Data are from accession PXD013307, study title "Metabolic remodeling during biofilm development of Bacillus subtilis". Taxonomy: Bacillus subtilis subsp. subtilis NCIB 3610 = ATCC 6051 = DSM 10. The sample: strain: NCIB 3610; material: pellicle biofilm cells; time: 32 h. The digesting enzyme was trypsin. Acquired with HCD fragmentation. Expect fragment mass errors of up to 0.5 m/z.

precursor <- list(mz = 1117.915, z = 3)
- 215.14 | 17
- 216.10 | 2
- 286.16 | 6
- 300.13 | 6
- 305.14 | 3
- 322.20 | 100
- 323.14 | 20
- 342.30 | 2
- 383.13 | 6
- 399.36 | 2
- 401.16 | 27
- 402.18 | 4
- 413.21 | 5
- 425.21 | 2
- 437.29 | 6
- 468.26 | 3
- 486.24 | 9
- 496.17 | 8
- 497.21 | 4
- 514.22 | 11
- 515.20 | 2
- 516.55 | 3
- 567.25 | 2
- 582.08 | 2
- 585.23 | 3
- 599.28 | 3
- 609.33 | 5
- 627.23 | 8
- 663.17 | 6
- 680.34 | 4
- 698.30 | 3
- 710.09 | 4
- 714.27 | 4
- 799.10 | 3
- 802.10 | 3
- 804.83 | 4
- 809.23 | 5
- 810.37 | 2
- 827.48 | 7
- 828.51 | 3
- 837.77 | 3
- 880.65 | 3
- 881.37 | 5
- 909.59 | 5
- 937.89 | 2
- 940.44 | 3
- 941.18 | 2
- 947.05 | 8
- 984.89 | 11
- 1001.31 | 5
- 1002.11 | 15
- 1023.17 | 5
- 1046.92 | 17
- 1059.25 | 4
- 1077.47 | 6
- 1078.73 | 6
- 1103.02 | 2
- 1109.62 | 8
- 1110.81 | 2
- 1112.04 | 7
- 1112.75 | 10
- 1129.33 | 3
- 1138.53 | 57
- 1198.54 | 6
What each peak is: y2 +FR at 322.20, y3 +D at 437.29, y5 +PE at 663.17, y19++ at 1059.25, y20++ +T at 1109.62, y21++ +G at 1138.53, y27+++ at 984.89, y29+++ +AD at 1046.92, b2 +TL at 215.14, b3 +A at 286.16, b4 +D at 401.16, b5 +I at 514.22, b6 +L at 627.23, b7 +A at 698.30, b8 +E at 827.48, b9 +L at 940.44, b10 +H at 1077.47, b4-H2O at 383.13, b5-H2O at 496.17, b7-H2O at 680.34, a5 at 486.24, b4 13C at 402.18, b5 13C at 515.20, b8 13C at 828.51
Proposed peptides: {"TLADILAELHGTDQISAGQSGIEVIRPEDFR": 0.99}
Molecular formula: C145H235N41O50; Theoretical neutral mass: 3350.7106 Da; Explained intensity: 65%; Cleavages seen: 14 of 30; From protein: Uncharacterized protein YcbJ (ycbJ, P42242); Protein's organism: Bacillus subtilis; Observed mass: 3350.723 Da; Residues the ladder does not order: T1-L2, D13-R26, P27-E28, F30-R31